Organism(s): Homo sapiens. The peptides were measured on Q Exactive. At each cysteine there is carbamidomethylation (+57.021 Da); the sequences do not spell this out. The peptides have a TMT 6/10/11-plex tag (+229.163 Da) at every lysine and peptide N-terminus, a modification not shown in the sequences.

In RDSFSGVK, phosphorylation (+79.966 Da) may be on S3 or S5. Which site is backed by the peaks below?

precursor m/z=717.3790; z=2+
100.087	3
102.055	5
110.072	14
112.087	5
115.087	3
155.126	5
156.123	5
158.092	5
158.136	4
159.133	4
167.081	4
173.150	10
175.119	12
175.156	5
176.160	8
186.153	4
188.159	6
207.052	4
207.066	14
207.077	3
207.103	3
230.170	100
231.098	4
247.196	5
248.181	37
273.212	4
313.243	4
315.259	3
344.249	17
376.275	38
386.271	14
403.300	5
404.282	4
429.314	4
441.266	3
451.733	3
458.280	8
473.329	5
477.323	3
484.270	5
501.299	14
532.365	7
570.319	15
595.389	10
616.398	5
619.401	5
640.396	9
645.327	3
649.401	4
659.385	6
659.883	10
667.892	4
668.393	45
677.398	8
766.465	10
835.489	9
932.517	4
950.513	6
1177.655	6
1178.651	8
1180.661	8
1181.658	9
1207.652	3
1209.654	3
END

The ion evidence from y4 at 619.401 and y5 at 766.465 matches a modified S3 and not a modification on S5. The site is S3, that is, RDS[Phospho]FSGVK.

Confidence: very high
Peak annotations: 112.09: imm(R-17) | 230.17: whole tag | 376.28: y1 | 386.27: b1 | 484.27: b2-17 | 501.30: b2 | 532.37: y3 | 570.32: b3-98 | 619.40: y4 | 668.39: precursor-98(2+) | 766.47: y5 | 835.49: y6-98 | 950.51: y7-98